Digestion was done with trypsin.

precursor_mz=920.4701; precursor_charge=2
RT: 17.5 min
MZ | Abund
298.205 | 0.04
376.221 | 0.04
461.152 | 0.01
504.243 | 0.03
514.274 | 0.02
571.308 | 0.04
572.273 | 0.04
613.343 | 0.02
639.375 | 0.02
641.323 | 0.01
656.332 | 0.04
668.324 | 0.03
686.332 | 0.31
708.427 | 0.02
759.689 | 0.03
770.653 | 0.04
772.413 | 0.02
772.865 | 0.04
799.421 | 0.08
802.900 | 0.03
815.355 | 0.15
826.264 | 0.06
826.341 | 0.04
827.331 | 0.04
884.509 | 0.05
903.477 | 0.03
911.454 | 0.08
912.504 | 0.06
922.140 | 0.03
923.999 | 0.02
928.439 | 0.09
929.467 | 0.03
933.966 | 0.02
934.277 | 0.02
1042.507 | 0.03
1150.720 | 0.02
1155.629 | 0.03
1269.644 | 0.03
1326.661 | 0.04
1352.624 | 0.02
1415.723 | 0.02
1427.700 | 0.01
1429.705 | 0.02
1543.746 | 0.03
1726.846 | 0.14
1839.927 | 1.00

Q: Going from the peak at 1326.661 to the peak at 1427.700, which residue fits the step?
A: gap=101.039; residue=threonine (T); residue mass=101.048

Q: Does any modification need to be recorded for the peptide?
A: None to report.

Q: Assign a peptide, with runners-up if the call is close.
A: LLADTGDLILENFYDK 99%

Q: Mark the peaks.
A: 504.24 = internal LENF | 571.31 = b(6) | 572.27 = y(4) | 668.32 = b(7)-H2O | 686.33 = b(7) | 799.42 = b(8) | 815.36 = y(6) | 884.51 = a(9) | 911.45 = precursor-H2O++ | 912.50 = b(9) | 928.44 = y(7) | 1269.64 = y(10) | 1326.66 = y(11) | 1415.72 = b(13) | 1427.70 = y(12) | 1726.85 = y(15) | 1839.93 = precursor

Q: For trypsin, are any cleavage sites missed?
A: It has none.

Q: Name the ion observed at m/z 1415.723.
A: m/z 1415.723 represents b(13), namely the first 13 residues (LLADTGDLILENF), charge 1+.